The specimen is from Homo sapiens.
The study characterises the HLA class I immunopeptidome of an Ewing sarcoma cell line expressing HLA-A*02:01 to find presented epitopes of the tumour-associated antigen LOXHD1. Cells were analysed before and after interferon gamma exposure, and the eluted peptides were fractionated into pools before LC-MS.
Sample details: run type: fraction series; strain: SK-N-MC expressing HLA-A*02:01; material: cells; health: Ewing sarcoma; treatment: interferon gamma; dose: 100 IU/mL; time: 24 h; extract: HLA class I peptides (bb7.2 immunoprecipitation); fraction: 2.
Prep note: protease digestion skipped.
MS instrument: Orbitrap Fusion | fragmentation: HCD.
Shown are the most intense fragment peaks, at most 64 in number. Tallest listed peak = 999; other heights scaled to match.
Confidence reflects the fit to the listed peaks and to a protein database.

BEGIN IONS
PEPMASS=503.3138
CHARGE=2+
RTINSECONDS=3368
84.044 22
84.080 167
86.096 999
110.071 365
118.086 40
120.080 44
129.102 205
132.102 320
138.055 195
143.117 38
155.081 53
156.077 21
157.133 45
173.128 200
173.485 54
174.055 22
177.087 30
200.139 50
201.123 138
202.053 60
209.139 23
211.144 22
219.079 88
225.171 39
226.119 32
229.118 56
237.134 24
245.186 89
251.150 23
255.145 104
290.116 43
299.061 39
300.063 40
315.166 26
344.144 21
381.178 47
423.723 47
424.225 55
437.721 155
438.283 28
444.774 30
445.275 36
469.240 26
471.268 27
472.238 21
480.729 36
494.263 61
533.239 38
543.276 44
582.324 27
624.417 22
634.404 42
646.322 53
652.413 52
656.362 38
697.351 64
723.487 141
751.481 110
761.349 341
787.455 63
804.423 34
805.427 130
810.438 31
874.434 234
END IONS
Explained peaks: 86.096 = immonium L/I | 110.071 = immonium H | 723.487 = a_7 | 751.481 = b_7 | 255.145 = y_2 | 652.413 = b_6 | 634.404 = b_6-18 | 118.086 = y_1 | 444.774 = b_8(2+) | 438.283 = b_4 | 237.134 = y_2-18 | 624.417 = a_6
Proposed peptide: RLPALTVHV
Chance of being right: 99%
Modified residues: none
Molecular formula: C46H80N14O11
Error: -0.1 ppm
Explained intensity: 34%
Backbone bonds with an ion: 4 of 8
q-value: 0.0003
Protein match: Prosaposin (PSAP, P07602)
Stretches of unproven order: R1-A4, L5-T6